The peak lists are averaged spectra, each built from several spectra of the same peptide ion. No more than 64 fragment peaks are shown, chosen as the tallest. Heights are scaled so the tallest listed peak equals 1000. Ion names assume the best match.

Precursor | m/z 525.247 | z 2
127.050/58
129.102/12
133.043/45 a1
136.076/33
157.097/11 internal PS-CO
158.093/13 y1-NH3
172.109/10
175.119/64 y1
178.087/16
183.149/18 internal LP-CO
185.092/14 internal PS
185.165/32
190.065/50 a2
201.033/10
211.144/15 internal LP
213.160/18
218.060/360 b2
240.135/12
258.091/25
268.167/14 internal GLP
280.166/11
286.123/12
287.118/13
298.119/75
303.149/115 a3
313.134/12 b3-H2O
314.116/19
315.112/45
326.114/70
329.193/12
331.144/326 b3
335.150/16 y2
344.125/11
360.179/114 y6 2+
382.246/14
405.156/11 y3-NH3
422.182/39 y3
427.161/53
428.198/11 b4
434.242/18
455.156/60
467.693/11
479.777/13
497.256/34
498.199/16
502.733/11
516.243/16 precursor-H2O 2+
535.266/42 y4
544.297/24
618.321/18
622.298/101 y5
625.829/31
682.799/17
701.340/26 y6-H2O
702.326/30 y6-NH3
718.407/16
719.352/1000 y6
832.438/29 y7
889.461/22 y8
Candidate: C(cam)GLPSLSC(cam)R
Reliability: 99%
PTMs: carbamidomethylation on C1 and carbamidomethylation on C8 | Elemental formula: C41H72N14O14S2 | Explained intensity: 75% | Source protein: Keratin, type I cuticular Ha3-I (KRT33A, O76009) | Position in protein: 5-13 | Species: Homo sapiens | Order not shown by the fragments: none

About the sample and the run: Species sampled: Homo sapiens. The peptide ions were fragmented by HCD.